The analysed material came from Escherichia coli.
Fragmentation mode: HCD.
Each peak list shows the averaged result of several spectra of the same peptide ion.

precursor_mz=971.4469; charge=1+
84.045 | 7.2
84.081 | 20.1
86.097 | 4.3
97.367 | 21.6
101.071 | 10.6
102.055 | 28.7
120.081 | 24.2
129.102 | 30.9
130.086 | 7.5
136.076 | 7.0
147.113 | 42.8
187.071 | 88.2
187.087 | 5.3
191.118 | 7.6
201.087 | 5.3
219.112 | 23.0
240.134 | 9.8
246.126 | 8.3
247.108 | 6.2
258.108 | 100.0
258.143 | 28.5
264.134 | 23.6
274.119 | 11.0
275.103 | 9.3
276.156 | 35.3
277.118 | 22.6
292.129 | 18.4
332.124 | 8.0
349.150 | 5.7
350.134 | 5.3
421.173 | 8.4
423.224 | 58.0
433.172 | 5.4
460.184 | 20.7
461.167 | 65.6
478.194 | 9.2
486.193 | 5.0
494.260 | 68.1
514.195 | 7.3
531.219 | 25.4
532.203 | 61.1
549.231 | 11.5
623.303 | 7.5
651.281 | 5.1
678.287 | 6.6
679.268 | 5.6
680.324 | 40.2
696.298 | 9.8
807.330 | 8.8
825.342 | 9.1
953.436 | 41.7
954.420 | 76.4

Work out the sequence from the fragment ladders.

From precursor m/z 971.4469 and charge 1+, the neutral mass comes to 970.440 Da.

Here is the y series, read from the C-terminus and starting from water plus a proton (19.018):
y1 147.113: +128.095 = K
y2 276.156: +129.043 = E
y3 423.224: +147.068 = F
y4 494.260: +71.036 = A
y5 623.303: +129.043 = E
y6 680.324: +57.021 = G
Beyond the last y ion, up to the whole peptide (MH+): 291.12 = possibly Q + Y

b series, read from the N-terminus, beginning at a proton (1.007):
b2 292.129: +291.122 = possibly Q + Y
b3 349.150: +57.021 = G
b4 478.194: +129.044 = E
b5 549.231: +71.037 = A
b6 696.298: +147.067 = F
b7 825.342: +129.044 = E
Delta mass, final b ion to full peptide (MH+ minus water): 128.09 = K

These singly charged ions give only part of the sequence: (291.122 Da)GEAFEK.

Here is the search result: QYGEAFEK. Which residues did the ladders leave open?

291.122 Da is QY, whose residues add up to 291.122.
The whole peptide comes to 970.440 Da, against 970.440 measured.

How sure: confident, 99%
Assigned peaks: y1 147.113, y2 276.156, y3 423.224, y4 494.260, y5 623.303, y6 680.324, b2 292.129, b3 349.150, b4 478.194, b5 549.231, b6 696.298, b7 825.342, y1-H2O 129.102, y2-H2O 258.143, b4-H2O 460.184, b4-NH3 461.167, b5-H2O 531.219, b5-NH3 532.203, b6-H2O 678.287, b6-NH3 679.268, b7-H2O 807.330, a1 101.071, a2 264.134, precursor-H2O 953.436, precursor-NH3 954.420, int(GE) 187.071, int(AF-CO) 191.118, int(EA) 201.087, int(AF) 219.112, int(GEA) 258.108, int(FE) 277.118, int(YGE-H2O) 332.124, int(YGE) 350.134, int(YGEA) 421.173, imm(E-H2O) 84.045, imm(K-NH3) 84.081, imm(E) 102.055, imm(F) 120.081, imm(Y) 136.076